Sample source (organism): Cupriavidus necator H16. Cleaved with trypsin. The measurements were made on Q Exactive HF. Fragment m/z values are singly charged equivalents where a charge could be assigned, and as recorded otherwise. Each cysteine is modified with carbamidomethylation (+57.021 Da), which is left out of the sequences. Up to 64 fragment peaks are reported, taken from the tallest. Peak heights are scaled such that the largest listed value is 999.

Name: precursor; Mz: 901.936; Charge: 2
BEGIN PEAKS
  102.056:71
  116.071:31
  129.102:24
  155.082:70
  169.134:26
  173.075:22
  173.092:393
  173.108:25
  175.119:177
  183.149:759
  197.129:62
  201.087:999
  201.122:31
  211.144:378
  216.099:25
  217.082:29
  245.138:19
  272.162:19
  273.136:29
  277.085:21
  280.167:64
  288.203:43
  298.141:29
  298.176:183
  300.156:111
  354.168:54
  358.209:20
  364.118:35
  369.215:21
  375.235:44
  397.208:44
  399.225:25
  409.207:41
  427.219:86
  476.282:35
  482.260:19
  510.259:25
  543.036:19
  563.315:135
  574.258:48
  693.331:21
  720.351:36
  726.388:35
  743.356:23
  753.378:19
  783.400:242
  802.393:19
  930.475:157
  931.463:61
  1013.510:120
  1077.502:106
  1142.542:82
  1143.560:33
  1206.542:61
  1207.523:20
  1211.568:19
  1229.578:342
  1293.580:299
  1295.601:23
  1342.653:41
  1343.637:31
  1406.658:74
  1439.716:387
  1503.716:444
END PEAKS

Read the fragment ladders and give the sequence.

A neutral mass of 1801.857 Da follows from the precursor at m/z 901.936 with charge 2+.

y ions: C-terminus first, starting mass water plus a proton (19.018):
y1 175.119: +156.101 = R
y2 288.203: +113.084 = L/I
y3 375.235: +87.032 = S
y4 476.282: +101.047 = T
y5 563.315: +87.033 = S
y7 783.400: +220.085 = a mass that would fit G + Y
y8 930.475: +147.075 = F
y10 1206.542: +276.067 = a mass that would fit E + M(+15.99)
y11 1293.580: +87.038 = S
y12 1406.658: +113.078 = L/I
y13 1503.716: +97.058 = P
From the final y ion to the full peptide (MH+): 299.15 = a mass that would fit L/I + W

The b-ion series, read from the N-terminus, with a start of 1.007 (one proton):
b2 201.087: +200.080 = a mass that would fit A + E
b3 300.156: +99.069 = V
b4 397.208: +97.052 = P
b ion 1077.502: +680.294 = an unassigned stretch

Given the precursor mass, the b ion at 1077.502 and the y ion at 783.400 break bonds that are 57.03 apart: G
Given the precursor mass, the b ion at 1077.502 and the y ion at 563.315 break bonds that are 163.06 apart: Y

Reading, N- to C-terminus: [gap 200.080]VPLS[gap 276.067]FGYSTSLR (unresolved stretches are given as masses). Each L may be isoleucine.

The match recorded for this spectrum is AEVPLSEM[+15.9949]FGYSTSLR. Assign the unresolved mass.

AE accounts for the 200.080 gap (calc. 200.080).
EM[+15.9949] accounts for the 276.067 gap (calc. 276.078).
Whole peptide: calculated 1801.856 Da, measured 1801.857.

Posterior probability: 0.99
Fragment ions:
102.056,imm(E)
169.134,int. VP-CO
173.092,a2
175.119,y1
183.149,int. PL-CO
197.129,int. VP
201.087,b2
201.122,int. LS
211.144,int. PL
217.082,int. SE
272.162,a3
277.085,int. EM[+15.9949]
280.167,int. PLS-H2O
288.203,y2
298.176,int. PLS
300.156,b3
358.209,y3-NH3
364.118,int. SEM[+15.9949]
369.215,a4
375.235,y3
397.208,b4
427.219,int. PLSE
476.282,y4
563.315,y5
574.258,int. PLSEM[+15.9949]
743.356,y13-H2O^2
783.400,y7
930.475,y8
1013.510,y9-CH4SO
1077.502,b10
1142.542,y10-CH4SO
1206.542,y10
1229.578,y11-CH4SO
1293.580,y11
1406.658,y12
1439.716,y13-CH4SO
1503.716,y13